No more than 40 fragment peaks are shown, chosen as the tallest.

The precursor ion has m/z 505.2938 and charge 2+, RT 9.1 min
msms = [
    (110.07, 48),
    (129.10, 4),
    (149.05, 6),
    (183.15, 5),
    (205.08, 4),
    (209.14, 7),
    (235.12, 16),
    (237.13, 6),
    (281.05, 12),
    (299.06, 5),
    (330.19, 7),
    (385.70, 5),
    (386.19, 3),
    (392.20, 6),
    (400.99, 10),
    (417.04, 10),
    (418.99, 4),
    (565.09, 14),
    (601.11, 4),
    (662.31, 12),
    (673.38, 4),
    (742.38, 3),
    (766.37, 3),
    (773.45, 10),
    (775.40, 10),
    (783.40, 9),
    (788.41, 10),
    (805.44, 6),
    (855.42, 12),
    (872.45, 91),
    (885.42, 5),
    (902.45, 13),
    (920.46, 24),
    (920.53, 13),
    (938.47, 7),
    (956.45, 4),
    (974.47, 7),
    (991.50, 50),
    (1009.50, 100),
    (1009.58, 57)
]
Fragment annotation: 1009.58 precursor; 110.07 Imm-H; 920.53 b8; 773.45 y7; 209.14 a2; 237.13 b2
Putative peptide: HVKKVQEAA 0.75
Probable second peptide in the scan: HPIKNTNDA (2+, m/z 505.26): 205.08 y2; 235.12 b2; 662.31 y6; 775.40 y7; 872.45 y8; 920.46 b8

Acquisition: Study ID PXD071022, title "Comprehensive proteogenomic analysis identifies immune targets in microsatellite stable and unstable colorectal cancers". Material from Homo sapiens was analysed. No protease was added before measurement. For these measurements the instrument was Orbitrap Ascend.